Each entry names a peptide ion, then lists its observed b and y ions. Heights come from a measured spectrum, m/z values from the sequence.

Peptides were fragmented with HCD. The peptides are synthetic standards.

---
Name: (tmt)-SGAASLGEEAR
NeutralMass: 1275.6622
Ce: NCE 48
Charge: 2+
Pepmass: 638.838
productMz: [175.119, 246.156, 317.202, 374.224, 375.199, 445.261, 504.241, 516.298, 561.263, 603.330, 674.347, 716.414, 761.379, 773.435, 832.416, 902.478, 960.474, 1031.521]
abundance: [1000, 990, 220, 230, 200, 370, 20, 380, 60, 460, 40, 80, 40, 170, 30, 70, 40, 10]
label: ["y1", "y2", "b1", "b2", "y3", "b3", "y4", "b4", "y5", "b5", "y6", "b6", "y7", "b7", "y8", "b8", "y10", "b9"]

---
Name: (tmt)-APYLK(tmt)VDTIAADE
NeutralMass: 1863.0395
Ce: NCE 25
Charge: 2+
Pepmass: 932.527
productMz: [263.087, 301.207, 405.162, 518.246, 561.323, 565.871, 619.293, 623.384, 673.908, 674.407, 730.450, 765.968, 782.427, 801.487, 859.000, 1031.665, 1130.734, 1190.647, 1245.761, 1563.847]
abundance: [20, 520, 30, 10, 20, 120, 40, 930, 110, 80, 600, 490, 130, 570, 1000, 10, 10, 20, 20, 40]
label: ["y2", "b1", "y4", "y5", "b3", "b6(2+)", "y6", "b7(2+)", "b8(2+)", "b4", "b9(2+)", "b10(2+)", "y12(2+)", "b11(2+)", "b12(2+)", "b5", "b6", "y9", "b7", "y12"]

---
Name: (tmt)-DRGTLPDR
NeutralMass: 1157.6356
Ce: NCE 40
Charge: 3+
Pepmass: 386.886
productMz: [175.119, 194.103, 251.153, 279.664, 290.146, 330.187, 345.197, 386.729, 387.199, 407.730, 435.256, 492.769, 500.283, 601.330, 658.352, 659.367, 772.451]
abundance: [1000, 80, 120, 30, 80, 110, 110, 190, 540, 80, 50, 170, 90, 50, 90, 40, 10]
label: ["y1", "y3(2+)", "b2(2+)", "b3(2+)", "y2", "b4(2+)", "b1", "b5(2+)", "y3", "y7(2+)", "b6(2+)", "b7(2+)", "y4", "y5", "y6", "b4", "b5"]

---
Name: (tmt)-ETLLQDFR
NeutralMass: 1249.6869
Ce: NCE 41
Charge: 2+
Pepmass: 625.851
productMz: [175.119, 322.187, 359.213, 437.214, 460.260, 565.273, 573.345, 678.357, 686.429, 791.441, 814.487, 892.489, 929.514]
abundance: [270, 1000, 170, 20, 240, 20, 310, 20, 150, 20, 50, 60, 150]
label: ["y1", "y2", "b1", "y3", "b2", "y4", "b3", "y5", "b4", "y6", "b5", "y7", "b6"]

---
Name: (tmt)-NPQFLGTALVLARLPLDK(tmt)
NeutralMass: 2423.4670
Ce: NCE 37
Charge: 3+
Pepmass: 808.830
productMz: [344.213, 351.223, 376.276, 407.765, 441.266, 491.303, 569.324, 577.877, 604.387, 627.411, 683.953, 701.440, 716.393, 719.471, 769.995, 798.506, 805.983, 814.524, 829.477, 855.048, 862.525, 886.498, 911.051, 928.582, 967.593, 970.625, 987.546, 992.611, 1025.107, 1041.138, 1041.662, 1058.583, 1154.746, 1171.667, 1253.814, 1270.736, 1366.898, 1437.935, 1596.005]
abundance: [1000, 40, 690, 20, 40, 80, 130, 30, 40, 20, 30, 380, 150, 30, 40, 220, 150, 150, 100, 160, 40, 30, 10, 180, 20, 20, 30, 60, 280, 660, 640, 70, 30, 40, 20, 30, 10, 20, 30]
label: ["b1", "y4(2+)", "y1", "y5(2+)", "b2", "y2", "b3", "y8(2+)", "y3", "y9(2+)", "y10(2+)", "y4", "b4", "y11(2+)", "y12(2+)", "y13(2+)", "b13(2+)", "y5", "b5", "y14(2+)", "b14(2+)", "b6", "b15(2+)", "y15(2+)", "b16(2+)", "y6", "b7", "y16(2+)", "b17(2+)", "y17(2+)", "y7", "b8", "y8", "b9", "y9", "b10", "y10", "y11", "y13"]

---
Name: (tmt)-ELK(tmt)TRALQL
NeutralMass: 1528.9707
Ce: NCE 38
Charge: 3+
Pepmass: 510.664
productMz: [132.102, 260.160, 359.213, 415.281, 465.805, 472.297, 529.848, 543.855, 586.390, 635.916, 701.430]
abundance: [300, 200, 300, 1000, 300, 100, 200, 100, 200, 100, 200]
label: ["y1", "y2", "b1", "b3(2+)", "b4(2+)", "b2", "y7(2+)", "b5(2+)", "y8(2+)", "b7(2+)", "y6"]

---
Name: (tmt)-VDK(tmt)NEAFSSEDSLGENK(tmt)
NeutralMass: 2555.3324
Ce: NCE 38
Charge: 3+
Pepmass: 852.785
productMz: [329.239, 376.276, 401.265, 444.266, 458.287, 490.319, 522.808, 558.327, 619.361, 631.861, 675.377, 676.383, 718.893, 783.414, 789.467, 801.523, 840.928, 876.499, 884.444, 915.566, 940.986, 969.496, 991.526, 1034.018, 1044.609, 1057.044, 1091.039, 1114.558, 1115.646, 1120.568, 1207.600, 1262.714, 1294.632, 1349.747, 1441.701, 1512.738, 1680.848, 1755.823]
abundance: [170, 380, 80, 480, 160, 530, 820, 670, 210, 400, 260, 1000, 130, 180, 230, 30, 710, 480, 270, 60, 50, 70, 190, 40, 120, 80, 30, 50, 80, 90, 120, 60, 130, 10, 50, 40, 30, 10]
label: ["b1", "y1", "b3(2+)", "b2", "b4(2+)", "y2", "b5(2+)", "b6(2+)", "y3", "b7(2+)", "b8(2+)", "y4", "b9(2+)", "b10(2+)", "y5", "b3", "b11(2+)", "y6", "b12(2+)", "b4", "b13(2+)", "b14(2+)", "y7", "b15(2+)", "b5", "y15(2+)", "b16(2+)", "y16(2+)", "b6", "y8", "y9", "b7", "y10", "b8", "y11", "y12", "b11", "y14"]

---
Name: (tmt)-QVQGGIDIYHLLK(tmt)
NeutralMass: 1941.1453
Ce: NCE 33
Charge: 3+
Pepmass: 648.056
productMz: [358.229, 370.255, 376.276, 451.787, 457.297, 489.360, 508.329, 565.842, 585.356, 602.444, 642.377, 650.895, 670.862, 679.406, 699.399, 727.404, 739.503, 743.435, 783.946, 792.969, 812.483, 902.566, 927.510, 1040.594, 1130.677, 1203.657]
abundance: [70, 600, 430, 190, 80, 1000, 200, 30, 120, 790, 140, 10, 610, 30, 110, 270, 370, 10, 60, 30, 70, 100, 460, 210, 10, 280]
label: ["b1", "y4(2+)", "y1", "y5(2+)", "b2", "y2", "y6(2+)", "y7(2+)", "b3", "y3", "b4", "y9(2+)", "b10(2+)", "y10(2+)", "b5", "b11(2+)", "y4", "y11(2+)", "b12(2+)", "y12(2+)", "b6", "y5", "b7", "b8", "y7", "b9"]

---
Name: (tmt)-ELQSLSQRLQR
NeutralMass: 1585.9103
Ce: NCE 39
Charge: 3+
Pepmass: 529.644
productMz: [175.119, 286.685, 303.178, 350.714, 359.213, 394.230, 416.262, 450.772, 472.297, 494.288, 558.318, 572.363, 586.335, 600.355, 614.860, 642.877, 687.387, 706.907, 787.453, 800.472, 887.504, 987.569]
abundance: [1000, 81, 189, 81, 567, 81, 351, 81, 729, 81, 162, 162, 378, 729, 541, 135, 919, 567, 54, 135, 54, 27]
label: ["y1", "y4(2+)", "y2", "y5(2+)", "b1", "y6(2+)", "y3", "y7(2+)", "b2", "y8(2+)", "y9(2+)", "y4", "b8(2+)", "b3", "y10(2+)", "b9(2+)", "b4", "b10(2+)", "y6", "b5", "b6", "y8"]

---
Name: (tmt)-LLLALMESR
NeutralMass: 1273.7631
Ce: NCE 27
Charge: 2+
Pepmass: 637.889
productMz: [175.119, 262.151, 343.254, 456.338, 522.234, 569.422, 640.460, 706.355, 753.544, 819.439, 884.584, 932.523, 1013.627, 1100.659]
abundance: [130, 1000, 270, 190, 40, 160, 140, 150, 220, 170, 130, 280, 660, 70]
label: ["y1", "y2", "b1", "b2", "y4", "b3", "b4", "y6", "b5", "y7", "b6", "y8", "b7", "b8"]

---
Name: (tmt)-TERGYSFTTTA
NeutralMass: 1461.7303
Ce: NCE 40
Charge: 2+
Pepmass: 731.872
productMz: [191.103, 292.150, 331.218, 418.727, 460.260, 462.243, 535.777, 586.301, 616.362, 636.825, 687.349, 836.446, 923.478, 1003.484, 1070.547, 1132.527, 1171.594, 1272.642]
abundance: [1000, 50, 230, 110, 310, 450, 360, 480, 130, 210, 90, 60, 150, 80, 130, 40, 60, 30]
label: ["y2", "y3", "b1", "b5(2+)", "b2", "b6(2+)", "b7(2+)", "b8(2+)", "b3", "b9(2+)", "b10(2+)", "b5", "b6", "y9", "b7", "y10", "b8", "b9"]

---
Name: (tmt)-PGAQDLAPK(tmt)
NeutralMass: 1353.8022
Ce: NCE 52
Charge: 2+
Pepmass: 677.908
productMz: [327.223, 376.276, 384.244, 455.282, 473.328, 544.366, 583.340, 657.450, 698.367, 772.477, 811.451, 882.488]
abundance: [30, 500, 520, 310, 920, 80, 150, 30, 1000, 10, 90, 20]
label: ["b1", "y1", "b2", "b3", "y2", "y3", "b4", "y4", "b5", "y5", "b6", "b7"]

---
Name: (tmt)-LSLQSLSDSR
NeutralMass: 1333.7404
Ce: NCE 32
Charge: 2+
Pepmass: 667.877
productMz: [175.119, 262.151, 343.254, 377.178, 430.286, 464.210, 543.370, 577.294, 664.326, 671.429, 758.461, 792.385, 871.545, 905.469, 958.577, 992.501, 1073.604, 1160.636]
abundance: [70, 1000, 120, 10, 80, 10, 70, 10, 30, 90, 80, 30, 50, 30, 30, 100, 370, 20]
label: ["y1", "y2", "b1", "y3", "b2", "y4", "b3", "y5", "y6", "b4", "b5", "y7", "b6", "y8", "b7", "y9", "b8", "b9"]

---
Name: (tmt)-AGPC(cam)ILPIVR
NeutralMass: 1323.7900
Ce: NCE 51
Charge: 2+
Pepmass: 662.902
productMz: [175.119, 274.187, 301.207, 358.229, 387.271, 455.282, 484.324, 597.408, 615.312, 710.492, 728.396, 841.480, 870.523, 967.576, 1024.597]
abundance: [1000, 130, 560, 780, 30, 70, 240, 70, 840, 30, 270, 60, 20, 10, 20]
label: ["y1", "y2", "b1", "b2", "y3", "b3", "y4", "y5", "b4", "y6", "b5", "b6", "y7", "y8", "y9"]